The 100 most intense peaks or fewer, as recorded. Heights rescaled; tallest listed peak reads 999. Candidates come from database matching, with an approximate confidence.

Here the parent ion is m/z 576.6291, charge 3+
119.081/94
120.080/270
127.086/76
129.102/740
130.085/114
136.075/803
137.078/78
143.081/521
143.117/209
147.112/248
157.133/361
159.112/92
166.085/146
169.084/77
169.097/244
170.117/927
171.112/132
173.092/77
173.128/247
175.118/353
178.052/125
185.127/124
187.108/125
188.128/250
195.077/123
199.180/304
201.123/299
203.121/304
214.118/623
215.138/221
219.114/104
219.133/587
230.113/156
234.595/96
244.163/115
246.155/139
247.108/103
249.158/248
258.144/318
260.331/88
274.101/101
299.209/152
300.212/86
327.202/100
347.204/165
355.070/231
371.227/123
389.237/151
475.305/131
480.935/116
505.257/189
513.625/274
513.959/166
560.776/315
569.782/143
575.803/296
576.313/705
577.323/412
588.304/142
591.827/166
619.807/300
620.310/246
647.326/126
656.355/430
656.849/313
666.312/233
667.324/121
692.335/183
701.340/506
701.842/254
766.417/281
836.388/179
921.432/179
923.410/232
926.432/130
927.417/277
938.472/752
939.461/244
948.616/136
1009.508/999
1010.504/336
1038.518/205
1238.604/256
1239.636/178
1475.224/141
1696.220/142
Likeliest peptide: AAALYTQAGDYQKTAR
How sure: very high
Molecular formula: C75H118N22O25; Share of listed intensity explained: 35%; Order not shown by the fragments: T6-Q7, G9-D10, Y11-K13
Assigned peaks: 175.12 y1+, 246.16 y2+, 347.20 y3+, 766.42 y6+, 938.47 y8+, 1009.51 y9+, 505.26 y9++, 1238.60 y11+, 619.81 y11++, 701.34 y12++, 143.08 b2+, 214.12 b3+, 327.20 b4+, 921.43 y8-NH3+, 560.78 y10-NH3++, 692.34 y12-H2O++, 299.21 a4+, 136.08 imm Y, 137.08 imm Y iso1, 620.31 y11++ iso1, 701.84 y12++ iso1, 1010.50 y9+ iso1

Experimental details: Experimental condition: organism: bacterioplankton community (unclassified bacteria); material: seawater, 0.2-3 µm filter fraction (free-living bacteria); setting: coastal North Sea, 1 m depth, spring phytoplankton bloom; time: sampling day 7; time of day: 9 pm (late); fraction: gel slice 19. enzyme=trypsin. Peptides were fragmented with HCD and the spectra were recorded on Q Exactive.